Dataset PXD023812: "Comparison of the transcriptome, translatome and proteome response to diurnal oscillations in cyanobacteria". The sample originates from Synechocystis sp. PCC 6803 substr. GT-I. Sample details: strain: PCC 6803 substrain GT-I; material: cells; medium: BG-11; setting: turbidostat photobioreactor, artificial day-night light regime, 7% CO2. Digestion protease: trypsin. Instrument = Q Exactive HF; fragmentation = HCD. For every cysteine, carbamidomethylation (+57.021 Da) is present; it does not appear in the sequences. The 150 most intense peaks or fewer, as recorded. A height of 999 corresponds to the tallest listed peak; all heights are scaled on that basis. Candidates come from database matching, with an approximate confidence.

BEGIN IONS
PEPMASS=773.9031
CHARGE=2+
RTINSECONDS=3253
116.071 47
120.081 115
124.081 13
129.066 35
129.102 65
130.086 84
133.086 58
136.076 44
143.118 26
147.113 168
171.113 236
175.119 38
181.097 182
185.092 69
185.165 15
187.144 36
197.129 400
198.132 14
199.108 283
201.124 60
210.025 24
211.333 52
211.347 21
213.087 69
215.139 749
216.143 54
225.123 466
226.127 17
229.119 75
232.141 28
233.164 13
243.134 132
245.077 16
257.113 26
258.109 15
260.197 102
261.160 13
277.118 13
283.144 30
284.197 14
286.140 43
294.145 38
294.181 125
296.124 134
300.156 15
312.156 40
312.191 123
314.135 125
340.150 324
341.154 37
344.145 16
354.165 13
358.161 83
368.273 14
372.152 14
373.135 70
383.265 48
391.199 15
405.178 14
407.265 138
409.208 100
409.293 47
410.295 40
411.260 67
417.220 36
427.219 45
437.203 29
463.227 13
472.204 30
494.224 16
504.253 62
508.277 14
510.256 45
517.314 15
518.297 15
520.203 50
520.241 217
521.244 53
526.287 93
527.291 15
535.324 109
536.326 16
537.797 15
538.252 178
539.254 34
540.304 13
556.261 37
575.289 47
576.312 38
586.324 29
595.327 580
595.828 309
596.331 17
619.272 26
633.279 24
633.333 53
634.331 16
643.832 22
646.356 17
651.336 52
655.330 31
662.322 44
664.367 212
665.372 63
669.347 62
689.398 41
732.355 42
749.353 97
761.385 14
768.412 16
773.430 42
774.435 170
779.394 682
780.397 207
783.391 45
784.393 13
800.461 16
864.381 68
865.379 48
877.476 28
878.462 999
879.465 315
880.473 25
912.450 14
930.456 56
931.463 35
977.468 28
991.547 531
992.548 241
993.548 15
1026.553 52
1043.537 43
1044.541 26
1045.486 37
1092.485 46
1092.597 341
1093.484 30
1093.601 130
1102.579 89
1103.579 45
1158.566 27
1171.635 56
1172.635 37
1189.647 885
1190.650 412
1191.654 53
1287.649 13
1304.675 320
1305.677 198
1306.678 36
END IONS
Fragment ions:
147.113,y1 +K
260.197,y2 +L
407.265,y3 +F
535.324,y4 +Q
664.367,y5 +E
779.394,y6 +N[+0.9840]
878.462,y7 +V
991.547,y8 +L
1092.597,y9 +T
1189.647,y10 +P
595.327,y10++
1304.675,y11 +D
243.134,b2 +EL
358.161,b3 +D
556.261,b5 +PT
669.347,b6 +L
768.412,b7 +V
129.102,y1-H2O
130.086,y1-NH3
517.314,y4-H2O
518.297,y4-NH3
646.356,y5-H2O
761.385,y6-H2O
537.797,y9-H2O++
1171.635,y10-H2O
586.324,y10-H2O++
1287.649,y11-NH3
643.832,y11-H2O++
225.123,b2-H2O
340.150,b3-H2O
437.203,b4-H2O
538.252,b5-H2O
651.336,b6-H2O
215.139,a2
171.113,internal PT-CO
181.097,internal PT-H2O
185.092,internal DP-CO
199.108,internal PT
201.124,internal LD-CO
213.087,internal DP
229.119,internal LD
233.164,internal FL-CO
245.077,internal N[+0.9840]E
258.109,internal EQ
261.160,internal FL
294.181,internal PTL-H2O
296.124,internal DPT-H2O
312.191,internal PTL
314.135,internal DPT
344.145,internal VN[+0.9840]E
373.135,internal N[+0.9840]EQ
405.178,internal EQF
411.260,internal PTLV
427.219,internal LDPT
472.204,internal VN[+0.9840]EQ
520.203,internal N[+0.9840]EQF
526.287,internal PTLVN[+0.9840]
655.330,internal PTLVN[+0.9840]E
120.081,immonium F
216.143,a2 isotope
226.127,b2-H2O isotope
341.154,b3-H2O isotope
527.291,internal PTLVN[+0.9840] isotope
536.326,y4 isotope
539.254,b5-H2O isotope
595.828,y10++ isotope
596.331,y10++ 2nd isotope
665.372,y5 isotope
780.397,y6 isotope
879.465,y7 isotope
880.473,y7 2nd isotope
992.548,y8 isotope
993.548,y8 2nd isotope
1093.601,y9 isotope
1172.635,y10-H2O isotope
1190.650,y10 isotope
1191.654,y10 2nd isotope
1305.677,y11 isotope
1306.678,y11 2nd isotope
Assignment: ELDPTLVN[+0.9840]EQFLK (very high, 99%)
Mods: deamidation on N8
Formula: C70H111N15O24
Calculated monoisotopic mass: 1545.7926 Da
Precursor mass error: -0.6 ppm
Explained intensity: 79%
Bond coverage: 11 of 12
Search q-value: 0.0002
Protein: Slr0552 protein (slr0552, Q55514)
Location: 29-41
Measured neutral mass: 1545.792 Da
Residues the ladder does not order: E1-L2